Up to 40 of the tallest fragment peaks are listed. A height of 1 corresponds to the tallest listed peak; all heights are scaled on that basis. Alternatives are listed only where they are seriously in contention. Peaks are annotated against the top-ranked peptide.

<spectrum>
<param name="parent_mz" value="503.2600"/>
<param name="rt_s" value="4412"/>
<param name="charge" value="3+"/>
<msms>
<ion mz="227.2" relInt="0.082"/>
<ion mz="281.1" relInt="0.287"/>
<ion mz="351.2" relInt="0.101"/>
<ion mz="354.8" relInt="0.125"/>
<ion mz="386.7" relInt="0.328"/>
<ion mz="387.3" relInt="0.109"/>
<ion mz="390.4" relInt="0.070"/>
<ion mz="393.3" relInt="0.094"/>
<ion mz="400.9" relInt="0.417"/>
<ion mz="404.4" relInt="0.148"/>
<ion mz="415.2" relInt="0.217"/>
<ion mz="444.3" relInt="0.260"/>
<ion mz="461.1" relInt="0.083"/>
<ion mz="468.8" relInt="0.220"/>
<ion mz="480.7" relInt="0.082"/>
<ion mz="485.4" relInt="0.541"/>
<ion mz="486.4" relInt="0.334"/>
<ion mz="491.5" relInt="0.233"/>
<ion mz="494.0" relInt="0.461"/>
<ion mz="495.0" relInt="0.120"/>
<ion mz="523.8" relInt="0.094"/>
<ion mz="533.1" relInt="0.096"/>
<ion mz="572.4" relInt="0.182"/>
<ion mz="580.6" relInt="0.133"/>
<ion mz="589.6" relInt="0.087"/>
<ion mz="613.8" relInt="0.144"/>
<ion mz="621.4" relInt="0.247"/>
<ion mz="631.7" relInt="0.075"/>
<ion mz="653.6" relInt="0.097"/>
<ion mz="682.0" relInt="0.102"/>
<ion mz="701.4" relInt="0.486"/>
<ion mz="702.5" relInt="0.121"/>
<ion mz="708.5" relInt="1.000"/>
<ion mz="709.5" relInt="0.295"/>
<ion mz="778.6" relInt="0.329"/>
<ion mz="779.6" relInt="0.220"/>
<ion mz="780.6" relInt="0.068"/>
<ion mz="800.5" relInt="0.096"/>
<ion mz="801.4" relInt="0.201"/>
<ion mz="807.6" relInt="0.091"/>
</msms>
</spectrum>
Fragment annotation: y3 = 393.3; y5 = 621.4; y6 = 708.5; y6(2+) = 354.8; y7 = 807.6; y7(2+) = 404.4; y8(2+) = 468.8; y9(2+) = 533.1; y10(2+) = 589.6; y11(2+) = 653.6; b4 = 444.3; b5 = 572.4; b6 = 701.4; b6(2+) = 351.2; b7 = 800.5; b7(2+) = 400.9; b11(2+) = 631.7; b6 iso1 = 702.5; y6 iso1 = 709.5
Top candidate: DSQIQEVSDLFVK
Confidence: 99%
Modified residues: none
Elemental formula: C66H106N16O24
Error: +1.0 ppm
Explained intensity: 50%
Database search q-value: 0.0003

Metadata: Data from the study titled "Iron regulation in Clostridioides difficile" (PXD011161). Source species: Clostridioides difficile 050-P50-2011. Protease used: trypsin. Spectra were acquired by CID fragmentation; the instrument was LTQ Orbitrap Elite. Fragment m/z values are accurate only to about 0.5.